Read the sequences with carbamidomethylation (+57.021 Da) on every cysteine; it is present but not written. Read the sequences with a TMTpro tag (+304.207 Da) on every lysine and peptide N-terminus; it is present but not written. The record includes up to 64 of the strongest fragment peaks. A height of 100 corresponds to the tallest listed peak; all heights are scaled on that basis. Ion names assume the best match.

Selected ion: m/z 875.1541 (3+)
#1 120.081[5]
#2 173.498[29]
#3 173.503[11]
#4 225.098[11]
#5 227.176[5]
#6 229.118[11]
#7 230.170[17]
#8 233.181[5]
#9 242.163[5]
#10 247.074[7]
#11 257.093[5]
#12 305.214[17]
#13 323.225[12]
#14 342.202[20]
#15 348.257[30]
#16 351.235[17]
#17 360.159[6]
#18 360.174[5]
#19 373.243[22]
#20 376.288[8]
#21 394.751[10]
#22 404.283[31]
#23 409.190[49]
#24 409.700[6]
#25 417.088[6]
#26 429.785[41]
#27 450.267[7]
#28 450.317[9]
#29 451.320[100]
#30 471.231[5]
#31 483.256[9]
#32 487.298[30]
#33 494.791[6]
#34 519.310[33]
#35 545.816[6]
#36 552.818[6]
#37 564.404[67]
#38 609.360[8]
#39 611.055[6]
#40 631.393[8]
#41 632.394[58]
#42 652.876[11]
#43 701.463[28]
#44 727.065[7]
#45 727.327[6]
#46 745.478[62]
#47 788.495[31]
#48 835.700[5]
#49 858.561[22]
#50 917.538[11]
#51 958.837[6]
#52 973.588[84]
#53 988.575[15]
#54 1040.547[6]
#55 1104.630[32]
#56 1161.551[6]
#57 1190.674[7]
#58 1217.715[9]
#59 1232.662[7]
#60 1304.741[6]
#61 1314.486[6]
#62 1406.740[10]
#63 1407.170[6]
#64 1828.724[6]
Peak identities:
y1	451.320
y2	564.404
y3	701.463
y3++	351.235
y4	788.495
y4++	394.751
y5	917.538
y6	988.575
y6++	494.791
y8	1190.674
y10	1406.740
b1	404.283
b2	519.310
b3	632.394
b4	745.478
b5	858.561
b6	973.588
b7	1104.630
b8	1217.715
b9	1304.741
y5-H2O++	450.267
a1	376.288
int SH	225.098
int IL	227.176
int DI	229.118
int DM	247.074
int DIL	342.202
int LDM	360.159
intact tag	305.214
Top hit: VDILLDMLSETTAESHLK
Certainty: almost certain
Chemical formula: C103[13C]14H197N23[15N]4O37S
Monoisotopic mass: 2622.4436 Da
Precursor mass error: -1.2 ppm
Share of listed intensity explained: 64%
Bonds covered: 16 of 17
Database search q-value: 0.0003
Observed mass: 2622.440 Da

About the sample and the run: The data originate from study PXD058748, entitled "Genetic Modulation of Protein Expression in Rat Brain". organism=Rattus norvegicus. Experimental condition: material: whole brain. The peptides come from proteins digested with trypsin. Instrument used: Orbitrap Fusion. Fragmentation used: HCD.